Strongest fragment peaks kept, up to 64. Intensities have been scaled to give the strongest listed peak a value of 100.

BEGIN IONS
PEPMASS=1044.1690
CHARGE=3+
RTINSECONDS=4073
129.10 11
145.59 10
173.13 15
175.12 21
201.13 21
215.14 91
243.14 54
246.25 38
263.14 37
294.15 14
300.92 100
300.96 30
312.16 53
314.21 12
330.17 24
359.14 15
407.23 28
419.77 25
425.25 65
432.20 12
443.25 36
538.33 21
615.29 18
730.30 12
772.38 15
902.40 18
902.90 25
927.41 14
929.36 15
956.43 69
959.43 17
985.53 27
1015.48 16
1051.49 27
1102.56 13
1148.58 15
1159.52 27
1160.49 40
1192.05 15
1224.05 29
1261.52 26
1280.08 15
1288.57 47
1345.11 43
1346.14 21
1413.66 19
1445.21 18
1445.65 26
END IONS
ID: EISLLEETDALLGWDALTGM[Oxidation]PEDSSEHR
Posterior probability: 0.90
Molecular formula: C133H208N34O51S
Monoisotopic mass: 3129.4448 Da
Mass error: +12.9 ppm
Explained intensity: 49%
Bond coverage: 11 of 27
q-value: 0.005
From protein: Metal-dependent carboxypeptidase (RAK27_17710, A0AAW9K7C6)
Residues: 17-44
Organism: Carnobacterium maltaromaticum
Order not fixed by the main ion series: E1-I2, L5-A10, G13-D15, A16-L17, G19-M20, P21-D23, S24-H27
Fragment ions: 175.12 [y1] | 615.29 [y5] | 956.43 [y8] | 1160.49 [y10] | 1261.52 [y11] | 1445.65 [y13] | 902.40 [y16²⁺] | 1015.48 [y18²⁺] | 243.14 [b2] | 330.17 [b3] | 443.25 [b4] | 312.16 [b3-H2O] | 425.25 [b4-H2O] | 538.33 [b5-H2O] | 215.14 [a2] | 173.13 [internal IS-CO] | 201.13 [internal IS] | 314.21 [internal ISL] | 359.14 [internal GWD] | 902.90 [y16²⁺ M+1]

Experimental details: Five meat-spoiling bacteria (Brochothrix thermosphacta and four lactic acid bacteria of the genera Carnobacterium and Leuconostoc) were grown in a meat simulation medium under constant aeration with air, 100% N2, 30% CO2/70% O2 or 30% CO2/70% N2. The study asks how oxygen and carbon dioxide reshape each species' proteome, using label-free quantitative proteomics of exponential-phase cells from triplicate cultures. Conditions of this sample: material: bacterial cells; medium: meat simulation medium; time: exponential growth phase. The proteins had been digested by trypsin. Tandem mass spectra were obtained on Q Exactive HF-X by means of HCD fragmentation.